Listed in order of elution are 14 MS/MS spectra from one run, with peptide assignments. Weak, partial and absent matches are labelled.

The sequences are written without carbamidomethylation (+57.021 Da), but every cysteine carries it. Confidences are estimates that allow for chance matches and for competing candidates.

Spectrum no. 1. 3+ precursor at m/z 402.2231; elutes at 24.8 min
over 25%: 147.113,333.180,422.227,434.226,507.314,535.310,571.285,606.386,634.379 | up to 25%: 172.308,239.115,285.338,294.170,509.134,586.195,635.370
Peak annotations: 147.113 [y1] | 239.115 [internal HT] | 294.170 [b2] | 333.180 [y3] | 422.227 [b3] | 434.226 [y4] | 507.314 [a4] | 535.310 [b4] | 571.285 [y5] | 606.386 [a5] | 634.379 [b5]
Proposed peptide: RHQLVHTGEK - 0.90

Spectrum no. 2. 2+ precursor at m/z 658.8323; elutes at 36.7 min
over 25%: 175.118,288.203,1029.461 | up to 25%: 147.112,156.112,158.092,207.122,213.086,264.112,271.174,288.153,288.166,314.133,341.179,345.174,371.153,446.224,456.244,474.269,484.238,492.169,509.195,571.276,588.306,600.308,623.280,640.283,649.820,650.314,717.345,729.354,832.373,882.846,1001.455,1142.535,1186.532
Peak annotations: 158.092 [y1-NH3] | 175.118 [y1] | 271.174 [y2-NH3] | 288.203 [y2] | 474.269 [y4] | 571.276 [y5-NH3] | 588.306 [y5] | 600.308 [b5] | 649.820 [precursor-H2O 2+] | 650.314 [precursor-NH3 2+] | 717.345 [y6] | 729.354 [b6] | 832.373 [y7] | 1001.455 [a9] | 1029.461 [b9] | 1142.535 [b10] | 1186.532 [y10-NH3]
Proposed peptide: ISQRDENGELR - 0.99

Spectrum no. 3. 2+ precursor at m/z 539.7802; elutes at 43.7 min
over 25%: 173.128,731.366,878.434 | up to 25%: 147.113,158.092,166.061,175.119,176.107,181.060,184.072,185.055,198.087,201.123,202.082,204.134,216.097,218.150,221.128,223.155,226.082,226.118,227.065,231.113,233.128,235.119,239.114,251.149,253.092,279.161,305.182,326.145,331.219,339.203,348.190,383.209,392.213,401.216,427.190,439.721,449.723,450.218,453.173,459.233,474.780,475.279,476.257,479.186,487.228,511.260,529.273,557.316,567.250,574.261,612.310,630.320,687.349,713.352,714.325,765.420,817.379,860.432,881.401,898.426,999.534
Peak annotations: 147.113 [y1] | 173.128 [a2] | 201.123 [b2] | 218.150 [y2] | 239.114 [internal TH] | 305.182 [y3] | 326.145 [internal THS] | 348.190 [b3] | 392.213 [y4] | 427.190 [internal TTHS] | 439.721 [y8 2+] | 487.228 [internal FTTH] | 511.260 [y5-H2O] | 529.273 [y5] | 612.310 [y6-H2O] | 630.320 [y6] | 687.349 [b6] | 713.352 [y7-H2O] | 731.366 [y7] | 860.432 [y8-H2O] | 878.434 [y8]
Proposed peptide: SLFTTHSSAK - 0.99

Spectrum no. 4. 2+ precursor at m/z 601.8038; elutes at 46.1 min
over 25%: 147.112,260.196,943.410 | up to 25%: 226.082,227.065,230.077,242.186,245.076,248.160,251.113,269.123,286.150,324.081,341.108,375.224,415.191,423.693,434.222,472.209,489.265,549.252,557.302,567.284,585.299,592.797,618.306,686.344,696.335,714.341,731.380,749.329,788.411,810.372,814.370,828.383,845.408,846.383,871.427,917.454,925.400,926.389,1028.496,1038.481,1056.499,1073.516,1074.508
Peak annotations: 147.112 [y1] | 230.077 [internal ND] | 242.186 [y2-H2O] | 260.196 [y2] | 269.123 [b2-NH3] | 286.150 [b2] | 375.224 [y3] | 415.191 [b3] | 472.209 [b4] | 489.265 [y4] | 557.302 [a5] | 567.284 [b5-H2O] | 585.299 [b5] | 592.797 [precursor-H2O 2+] | 618.306 [y5] | 686.344 [a6] | 696.335 [b6-H2O] | 714.341 [b6] | 788.411 [y7] | 810.372 [b7-H2O] | 828.383 [b7] | 917.454 [y8] | 925.400 [b8-H2O] | 926.389 [b8-NH3] | 943.410 [b8] | 1028.496 [a9] | 1038.481 [b9-H2O] | 1056.499 [b9]
Proposed peptide: EREGLENDLK - 0.99

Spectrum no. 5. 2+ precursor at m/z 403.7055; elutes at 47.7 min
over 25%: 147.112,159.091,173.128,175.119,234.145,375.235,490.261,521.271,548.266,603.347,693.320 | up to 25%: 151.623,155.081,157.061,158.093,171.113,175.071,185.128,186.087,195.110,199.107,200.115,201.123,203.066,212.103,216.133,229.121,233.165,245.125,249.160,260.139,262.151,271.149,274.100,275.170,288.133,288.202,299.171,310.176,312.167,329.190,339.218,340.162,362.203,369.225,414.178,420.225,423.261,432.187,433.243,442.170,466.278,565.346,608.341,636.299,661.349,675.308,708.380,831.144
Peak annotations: 147.112 [y1] | 159.091 [imm W] | 171.113 [b2] | 216.133 [y2-H2O] | 234.145 [y2] | 420.225 [y3] | 521.271 [y4] | 636.299 [y5] | 675.308 [y6-H2O] | 693.320 [y6]
Proposed peptide: IGDTWSK - 0.99

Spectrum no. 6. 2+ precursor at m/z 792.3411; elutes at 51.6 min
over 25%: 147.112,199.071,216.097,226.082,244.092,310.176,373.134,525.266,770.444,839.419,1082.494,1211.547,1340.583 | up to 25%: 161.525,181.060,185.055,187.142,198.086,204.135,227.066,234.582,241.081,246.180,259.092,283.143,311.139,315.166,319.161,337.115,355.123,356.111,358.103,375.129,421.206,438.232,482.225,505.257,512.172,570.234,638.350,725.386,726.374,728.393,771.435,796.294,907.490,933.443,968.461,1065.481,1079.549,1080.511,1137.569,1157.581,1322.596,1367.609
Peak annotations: 147.112 [y1] | 216.097 [a2] | 226.082 [b2-H2O] | 227.066 [b2-NH3] | 241.081 [internal EE-H2O] | 244.092 [b2] | 259.092 [internal EE] | 310.176 [y2] | 315.166 [internal NSI] | 355.123 [b3-H2O] | 356.111 [b3-NH3] | 373.134 [b3] | 421.206 [y3-NH3] | 438.232 [y3] | 525.266 [y4] | 638.350 [y5] | 725.386 [y6] | 839.419 [y7] | 968.461 [y8] | 1065.481 [y9-NH3] | 1082.494 [y9] | 1211.547 [y10] | 1322.596 [y11-H2O] | 1340.583 [y11]
Proposed peptide: NEEENENSISQYK - 0.99

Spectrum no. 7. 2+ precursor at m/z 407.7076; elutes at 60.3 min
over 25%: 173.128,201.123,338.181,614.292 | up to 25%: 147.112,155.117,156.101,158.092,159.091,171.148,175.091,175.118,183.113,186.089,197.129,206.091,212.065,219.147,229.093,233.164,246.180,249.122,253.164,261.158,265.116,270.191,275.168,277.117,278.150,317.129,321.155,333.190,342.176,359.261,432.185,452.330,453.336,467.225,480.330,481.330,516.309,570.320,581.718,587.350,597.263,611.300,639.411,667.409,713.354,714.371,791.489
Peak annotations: 147.112 [y1] | 173.128 [a2] | 183.113 [b2-H2O] | 201.123 [b2] | 597.263 [y6-NH3] | 614.292 [y6]
Proposed peptide: ISGHDTGK - 0.30

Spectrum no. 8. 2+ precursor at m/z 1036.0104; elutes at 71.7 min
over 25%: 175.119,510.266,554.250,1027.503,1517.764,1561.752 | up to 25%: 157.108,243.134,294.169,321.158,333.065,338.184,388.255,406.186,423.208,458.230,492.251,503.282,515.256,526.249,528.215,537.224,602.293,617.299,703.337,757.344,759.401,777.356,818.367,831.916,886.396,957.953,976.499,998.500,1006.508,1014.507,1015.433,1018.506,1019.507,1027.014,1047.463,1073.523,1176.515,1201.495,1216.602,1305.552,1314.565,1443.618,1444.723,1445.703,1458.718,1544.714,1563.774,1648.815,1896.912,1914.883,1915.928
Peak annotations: 157.108 [y1-H2O] | 175.119 [y1] | 294.169 [b2] | 321.158 [y2-NH3] | 338.184 [y2] | 406.186 [b3-NH3] | 423.208 [b3] | 492.251 [y4-H2O] | 510.266 [y4] | 537.224 [b4-NH3] | 554.250 [b4] | 759.401 [y13 2+] | 831.916 [b14 2+] | 957.953 [y16 2+] | 998.500 [b8] | 1027.014 [precursor-H2O 2+] | 1027.503 [precursor-NH3 2+] | 1073.523 [y9] | 1517.764 [y13] | 1544.714 [b13-NH3] | 1561.752 [b13] | 1648.815 [y14] | 1896.912 [b16] | 1914.883 [y16]
Proposed peptide: RHEMPPHIYAITDTAYR - 0.99

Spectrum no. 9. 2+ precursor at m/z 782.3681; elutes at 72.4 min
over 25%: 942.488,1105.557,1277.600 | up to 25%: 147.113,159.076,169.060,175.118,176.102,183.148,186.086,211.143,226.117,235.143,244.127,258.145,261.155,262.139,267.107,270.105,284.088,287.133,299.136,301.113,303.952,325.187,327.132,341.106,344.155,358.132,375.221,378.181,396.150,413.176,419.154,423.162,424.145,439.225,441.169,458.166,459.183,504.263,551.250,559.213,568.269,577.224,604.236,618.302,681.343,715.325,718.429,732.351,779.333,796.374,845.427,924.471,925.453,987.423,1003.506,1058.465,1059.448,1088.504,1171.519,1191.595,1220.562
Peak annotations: 147.113 [y1] | 159.076 [b2] | 183.148 [internal PL-CO] | 186.086 [internal GQ] | 211.143 [internal PL] | 244.127 [y2-H2O] | 262.139 [y2] | 270.105 [b3-NH3] | 287.133 [b3] | 301.113 [internal QGD] | 325.187 [internal PLN] | 327.132 [b4-NH3] | 344.155 [b4] | 358.132 [internal NNE] | 375.221 [y3] | 439.225 [internal PLNN] | 441.169 [b5-H2O] | 459.183 [b5] | 504.263 [y4] | 568.269 [internal PLNNE] | 604.236 [b6-H2O] | 618.302 [y5] | 715.325 [y6-NH3] | 732.351 [y6] | 845.427 [y7] | 924.471 [y8-H2O] | 925.453 [y8-NH3] | 942.488 [y8] | 1105.557 [y9] | 1220.562 [y10] | 1277.600 [y11]
Proposed peptide: TGQGDYPLNNELDK - 0.99

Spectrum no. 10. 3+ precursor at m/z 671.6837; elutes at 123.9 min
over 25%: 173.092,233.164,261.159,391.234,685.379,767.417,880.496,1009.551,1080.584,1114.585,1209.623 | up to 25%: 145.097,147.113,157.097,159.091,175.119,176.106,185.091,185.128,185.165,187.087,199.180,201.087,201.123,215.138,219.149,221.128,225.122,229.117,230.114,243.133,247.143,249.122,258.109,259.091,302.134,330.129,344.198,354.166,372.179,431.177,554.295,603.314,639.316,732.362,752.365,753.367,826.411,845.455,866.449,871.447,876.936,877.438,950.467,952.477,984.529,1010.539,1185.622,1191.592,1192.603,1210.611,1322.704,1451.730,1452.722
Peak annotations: 145.097 [internal TA-CO] | 147.113 [y1] | 173.092 [internal TA] | 201.087 [internal AE] | 215.138 [internal EL-CO] | 221.128 [internal FT-CO] | 225.122 [internal EL-H2O] | 233.164 [a2] | 243.133 [internal EL] | 249.122 [internal FT] | 259.091 [internal EE] | 261.159 [b2] | 302.134 [internal TAE] | 330.129 [internal AEE] | 344.198 [b3-H2O] | 391.234 [y3] | 431.177 [internal TAEE] | 554.295 [y4] | 767.417 [y6] | 826.411 [y14 2+] | 876.936 [y15 2+] | 880.496 [y7] | 950.467 [y16 2+] | 1009.551 [y8] | 1080.584 [y9] | 1191.592 [y10-H2O] | 1192.603 [y10-NH3] | 1209.623 [y10] | 1322.704 [y11] | 1451.730 [y12]
Proposed peptide: IFTAEELEAEIGRYPFK - 0.99

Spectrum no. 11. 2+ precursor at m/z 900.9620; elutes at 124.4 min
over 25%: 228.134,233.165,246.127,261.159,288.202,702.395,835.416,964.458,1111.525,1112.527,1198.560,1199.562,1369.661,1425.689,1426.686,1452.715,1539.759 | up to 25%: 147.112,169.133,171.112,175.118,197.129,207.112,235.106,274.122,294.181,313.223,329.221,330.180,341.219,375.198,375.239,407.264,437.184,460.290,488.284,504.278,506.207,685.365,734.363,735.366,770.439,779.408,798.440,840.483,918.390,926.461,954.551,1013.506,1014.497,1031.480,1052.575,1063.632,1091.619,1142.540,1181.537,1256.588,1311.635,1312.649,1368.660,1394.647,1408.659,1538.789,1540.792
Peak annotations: 147.112 [y1] | 246.127 [a2] | 274.122 [b2] | 294.181 [y2] | 407.264 [y3] | 437.184 [b3] | 770.439 [y6] | 918.390 [b7] | 954.551 [y8] | 1031.480 [b8] | 1091.619 [y9] | 1394.647 [b11]
Proposed peptide: CIYCIHALSLYLFK - 0.90

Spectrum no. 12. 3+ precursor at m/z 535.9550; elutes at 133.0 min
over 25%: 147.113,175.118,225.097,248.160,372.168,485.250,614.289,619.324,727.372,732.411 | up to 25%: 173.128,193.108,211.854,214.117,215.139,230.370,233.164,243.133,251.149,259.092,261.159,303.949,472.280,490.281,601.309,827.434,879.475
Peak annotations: 147.113 [y1] | 215.139 [internal LT] | 225.097 [b2] | 233.164 [internal FI-CO] | 243.133 [b4 2+] | 248.160 [y2] | 259.092 [internal EE] | 261.159 [internal FI] | 372.168 [b3] | 472.280 [y4-H2O] | 485.250 [b4] | 490.281 [y4] | 601.309 [y5-H2O] | 614.289 [b5] | 619.324 [y5] | 727.372 [b6] | 732.411 [y6] | 879.475 [y7]
Proposed peptide: SHFIEIFLEELTK - 0.99

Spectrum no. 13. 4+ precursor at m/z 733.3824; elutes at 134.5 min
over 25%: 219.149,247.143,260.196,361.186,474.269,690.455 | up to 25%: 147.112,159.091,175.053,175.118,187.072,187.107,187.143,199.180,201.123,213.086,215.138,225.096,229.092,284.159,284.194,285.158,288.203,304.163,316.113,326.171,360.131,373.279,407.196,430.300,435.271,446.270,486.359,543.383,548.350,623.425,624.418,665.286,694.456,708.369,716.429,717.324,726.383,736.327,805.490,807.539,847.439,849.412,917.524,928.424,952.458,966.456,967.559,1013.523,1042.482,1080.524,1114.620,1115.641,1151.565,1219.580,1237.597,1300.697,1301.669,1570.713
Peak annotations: 147.112 [y1] | 187.143 [y3 2+] | 219.149 [a2] | 247.143 [b2] | 260.196 [y2] | 326.171 [internal PDI] | 373.279 [y3] | 435.271 [internal LAHL] | 486.359 [y4] | 623.425 [y5] | 694.456 [y6] | 807.539 [y7] | 967.559 [y8] | 1300.697 [y11]
Proposed peptide: FVSTLIDSHPDIASFGEFCLAHLLLK - 0.90

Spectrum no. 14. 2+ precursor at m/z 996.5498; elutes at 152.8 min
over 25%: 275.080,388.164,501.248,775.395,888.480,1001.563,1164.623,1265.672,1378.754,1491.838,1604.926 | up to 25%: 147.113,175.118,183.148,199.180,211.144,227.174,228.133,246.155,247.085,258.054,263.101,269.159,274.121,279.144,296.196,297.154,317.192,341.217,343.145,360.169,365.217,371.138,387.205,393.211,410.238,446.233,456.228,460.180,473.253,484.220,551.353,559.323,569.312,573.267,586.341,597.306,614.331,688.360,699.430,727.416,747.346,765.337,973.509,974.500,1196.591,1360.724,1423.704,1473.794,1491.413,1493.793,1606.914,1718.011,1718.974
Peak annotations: 175.118 [y1] | 199.180 [internal LL-CO] | 227.174 [internal LL] | 246.155 [y2] | 247.085 [a2] | 258.054 [b2-NH3] | 274.121 [internal CL] | 275.080 [b2] | 317.192 [y3] | 360.169 [a3] | 371.138 [b3-NH3] | 387.205 [internal CLL] | 388.164 [b3] | 446.233 [y4] | 473.253 [a4] | 484.220 [b4-NH3] | 501.248 [b4] | 559.323 [y5] | 586.341 [a5] | 597.306 [b5-NH3] | 614.331 [b5] | 688.360 [y6] | 727.416 [b6] | 775.395 [y7] | 888.480 [y8] | 973.509 [b8-H2O] | 974.500 [b8-NH3] | 1001.563 [y9] | 1164.623 [y10] | 1265.672 [y11] | 1378.754 [y12] | 1491.838 [y13] | 1604.926 [y14] | 1718.011 [y15]
Proposed peptide: NCLLLLTYLISELEAAR - 0.99

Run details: Derived from Homo sapiens. Sample details: material: primary meningeal cells; extract: tryptic digest, total proteome. Proteolysis was carried out with trypsin. The mass spectrometer was Q Exactive HF.